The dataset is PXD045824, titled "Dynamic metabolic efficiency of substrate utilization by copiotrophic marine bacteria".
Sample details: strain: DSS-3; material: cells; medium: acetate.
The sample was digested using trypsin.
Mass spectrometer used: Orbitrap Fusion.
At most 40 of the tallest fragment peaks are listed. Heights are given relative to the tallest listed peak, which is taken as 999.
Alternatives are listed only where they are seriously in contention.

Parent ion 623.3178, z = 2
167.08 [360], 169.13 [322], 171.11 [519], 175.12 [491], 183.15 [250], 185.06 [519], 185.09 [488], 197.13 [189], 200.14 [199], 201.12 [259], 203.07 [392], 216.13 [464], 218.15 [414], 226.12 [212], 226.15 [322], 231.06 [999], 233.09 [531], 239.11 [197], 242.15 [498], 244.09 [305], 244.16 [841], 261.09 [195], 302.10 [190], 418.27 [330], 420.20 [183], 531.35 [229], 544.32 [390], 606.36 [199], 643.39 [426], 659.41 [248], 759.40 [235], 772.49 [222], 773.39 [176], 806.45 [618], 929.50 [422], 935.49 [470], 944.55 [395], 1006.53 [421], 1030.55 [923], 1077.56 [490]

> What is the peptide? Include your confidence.
DDAGDLQITVAK - 99%

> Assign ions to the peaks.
[(231.06, "b2"), (218.15, "y2"), (944.55, "y9"), (203.07, "a2"), (418.27, "y4"), (244.09, "internal DAG"), (201.12, "y2-NH3"), (659.41, "y6"), (531.35, "y5"), (772.49, "y7"), (200.14, "y2-H2O"), (302.10, "b3")]

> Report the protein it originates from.
Na(+)-translocating NADH-quinone reductase subunit C (nqrC, Q5LLI9, Ruegeria pomeroyi), residues 207 to 218.

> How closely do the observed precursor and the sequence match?
Since the calculated m/z is 623.3197, the error works out to -3.0 ppm.